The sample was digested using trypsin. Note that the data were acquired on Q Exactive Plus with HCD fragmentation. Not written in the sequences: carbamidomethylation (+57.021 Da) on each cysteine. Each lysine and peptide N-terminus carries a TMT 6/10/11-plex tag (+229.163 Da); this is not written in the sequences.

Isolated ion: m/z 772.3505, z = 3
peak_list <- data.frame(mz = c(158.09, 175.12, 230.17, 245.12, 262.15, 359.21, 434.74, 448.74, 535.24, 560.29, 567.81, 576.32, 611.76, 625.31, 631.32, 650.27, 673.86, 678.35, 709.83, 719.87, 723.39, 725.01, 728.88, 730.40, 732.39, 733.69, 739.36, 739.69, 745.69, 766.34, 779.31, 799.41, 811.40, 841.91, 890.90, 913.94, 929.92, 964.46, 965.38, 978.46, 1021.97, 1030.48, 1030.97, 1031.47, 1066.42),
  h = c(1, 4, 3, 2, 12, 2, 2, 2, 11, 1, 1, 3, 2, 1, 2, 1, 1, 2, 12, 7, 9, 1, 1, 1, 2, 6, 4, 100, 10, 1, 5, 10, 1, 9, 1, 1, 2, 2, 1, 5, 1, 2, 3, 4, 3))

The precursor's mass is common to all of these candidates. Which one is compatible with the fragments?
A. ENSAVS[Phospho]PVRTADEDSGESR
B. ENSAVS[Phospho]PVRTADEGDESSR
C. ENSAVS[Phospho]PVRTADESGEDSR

A, which is ENSAVS[Phospho]PVRTADEDSGESR.

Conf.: near certain
Assigned peaks: 175.12 = y1, 262.15 = y2, 535.24 = y5, 650.27 = y6, 779.31 = y7, 965.38 = y9, 1066.42 = y10, 611.76 = y11++, 709.83 = y13++, 359.21 = b1, 560.29 = b3, 631.32 = b4, 730.40 = b5, 625.31 = b9++, 890.90 = b14++, 158.09 = y1-NH3, 245.12 = y2-NH3, 929.92 = y18-H3PO4++, 799.41 = b6-H3PO4, 576.32 = b9-H3PO4++, 719.87 = b12-H3PO4++, 841.91 = b14-H3PO4++, 913.94 = b16-H3PO4++, 978.46 = b17-H3PO4++, 1021.97 = b18-H3PO4++, 739.69 = precursor-H3PO4+++, 766.34 = precursor-H2O+++, 230.17 = whole tag